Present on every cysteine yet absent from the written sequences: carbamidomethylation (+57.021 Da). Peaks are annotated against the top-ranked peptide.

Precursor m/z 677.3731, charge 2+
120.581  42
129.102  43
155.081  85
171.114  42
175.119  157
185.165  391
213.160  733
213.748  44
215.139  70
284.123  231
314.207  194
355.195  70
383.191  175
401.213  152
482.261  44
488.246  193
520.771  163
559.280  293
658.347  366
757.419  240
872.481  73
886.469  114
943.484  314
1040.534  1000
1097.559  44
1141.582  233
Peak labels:
y1	175.119
y3	401.213
y4	488.246
y5	559.280
y6	658.347
y7	757.419
y8	886.469
y9	943.484
y10	1040.534
y10^2+	520.771
y11	1141.582
b2	213.160
b3	314.207
a2	185.165
internal-PG	155.081
internal-VA	171.114
internal-LT	215.139
internal-PGE	284.123
internal-VASP	355.195
internal-PGEV	383.191
internal-PGEVV	482.261
Likeliest peptide: VLTPGEVVASPER (prob. 0.99)
Modifications: none
Molecular formula: C59H100N16O20
Monoisotopic mass: 1352.7300 Da
Explained intensity: 96%
Cleavages seen: 10 of 12

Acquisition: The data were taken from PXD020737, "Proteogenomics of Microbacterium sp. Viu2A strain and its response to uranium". The sample was taken from Microbacterium sp. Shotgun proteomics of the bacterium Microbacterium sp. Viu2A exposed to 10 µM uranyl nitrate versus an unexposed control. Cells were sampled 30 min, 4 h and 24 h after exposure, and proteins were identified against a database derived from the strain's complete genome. The sample: strain: Viu2A. The peptides result from digestion with trypsin. Mass spectrometer: Q Exactive HF.